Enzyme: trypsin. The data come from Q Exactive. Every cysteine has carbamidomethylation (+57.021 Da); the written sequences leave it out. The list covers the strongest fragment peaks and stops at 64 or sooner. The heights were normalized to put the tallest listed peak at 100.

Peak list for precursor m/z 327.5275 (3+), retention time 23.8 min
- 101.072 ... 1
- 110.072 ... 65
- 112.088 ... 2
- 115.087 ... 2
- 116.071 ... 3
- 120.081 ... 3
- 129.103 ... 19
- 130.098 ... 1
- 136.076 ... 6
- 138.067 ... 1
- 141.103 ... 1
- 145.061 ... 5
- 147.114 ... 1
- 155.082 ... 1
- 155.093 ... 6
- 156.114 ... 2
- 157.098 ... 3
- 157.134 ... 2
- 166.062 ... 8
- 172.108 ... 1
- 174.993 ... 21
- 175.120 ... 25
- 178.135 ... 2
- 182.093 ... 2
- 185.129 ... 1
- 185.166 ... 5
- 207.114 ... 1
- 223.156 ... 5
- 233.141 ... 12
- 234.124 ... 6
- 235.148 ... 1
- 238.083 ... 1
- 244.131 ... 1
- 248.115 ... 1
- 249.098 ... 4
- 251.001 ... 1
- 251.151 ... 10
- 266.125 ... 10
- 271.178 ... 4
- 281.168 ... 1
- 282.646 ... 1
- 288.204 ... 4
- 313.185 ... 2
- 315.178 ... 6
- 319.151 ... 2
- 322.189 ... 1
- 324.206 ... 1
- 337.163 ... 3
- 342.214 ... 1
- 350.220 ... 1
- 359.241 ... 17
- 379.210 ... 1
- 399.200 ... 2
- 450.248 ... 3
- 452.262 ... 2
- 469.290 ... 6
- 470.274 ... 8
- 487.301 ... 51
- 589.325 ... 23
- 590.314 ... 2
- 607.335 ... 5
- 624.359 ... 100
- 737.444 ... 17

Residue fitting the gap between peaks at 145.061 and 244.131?
For a gap of 99.070, the match is valine (V), with residue mass 99.068.

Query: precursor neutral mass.
Neutral mass = 3 × (m/z − 1.00728) = 979.561 Da.

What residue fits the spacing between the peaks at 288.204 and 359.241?
Gap of 71.037 observed, consistent with residue mass 71.037 for alanine (A).

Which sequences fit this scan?
1. SGVIHQALR (prob. 0.99)

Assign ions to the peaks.
| m/z | ion |
|---|---|
| 101.072 | Imm-Q |
| 110.072 | Imm-H |
| 112.088 | Imm-R-NH3 |
| 129.103 | int(GV-CO) |
| 145.061 | b2 |
| 157.098 | int(GV) |
| 157.134 | int(AL-CO) |
| 175.120 | y1 |
| 185.129 | int(AL) |
| 223.156 | int(IH-CO) |
| 244.131 | b3 |
| 251.151 | int(IH) |
| 266.125 | int(HQ) |
| 271.178 | y2-NH3 |
| 288.204 | y2 |
| 313.185 | int(QAL) |
| 337.163 | int(HQA) |
| 342.214 | y3-NH3 |
| 350.220 | int(VIH) |
| 359.241 | y3 |
| 379.210 | int(IHQ) |
| 450.248 | int(IHQA) |
| 469.290 | y4-H2O |
| 470.274 | y4-NH3 |
| 487.301 | y4 |
| 607.335 | y5-NH3 |
| 624.359 | y5 |
| 737.444 | y6 |

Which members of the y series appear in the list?
y1, y2, y3, y4, y5 and y6.

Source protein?
Glutamate racemase (murI, A0A0B7GWP5, Treponema phagedenis), residues 215 to 223.